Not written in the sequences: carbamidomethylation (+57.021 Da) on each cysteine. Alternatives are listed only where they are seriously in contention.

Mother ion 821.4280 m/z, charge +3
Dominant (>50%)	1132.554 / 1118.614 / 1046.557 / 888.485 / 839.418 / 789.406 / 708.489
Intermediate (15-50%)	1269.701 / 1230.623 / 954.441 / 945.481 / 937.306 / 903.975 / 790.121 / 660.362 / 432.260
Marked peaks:
432.260,y(3)
660.362,y(5)
789.406,y(6)
888.485,y(7)
1046.557,y(9)
839.418,y(16)++
1132.554,y(21)++
Proposed peptide: VVTELDKPSSSTTASAVELDREK
Conf.: 90%
Mods: none | Bond coverage: 7 of 22 | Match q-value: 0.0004

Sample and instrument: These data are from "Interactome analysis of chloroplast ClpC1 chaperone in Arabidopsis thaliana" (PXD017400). Material from Arabidopsis thaliana was analysed. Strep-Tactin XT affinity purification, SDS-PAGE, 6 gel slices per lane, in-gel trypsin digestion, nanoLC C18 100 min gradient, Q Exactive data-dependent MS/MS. Experimental condition: material: rosette leaf, StrepTactin affinity eluate. Peptides were produced with trypsin as the protease. The mass spectrometer used for acquisition was Q Exactive.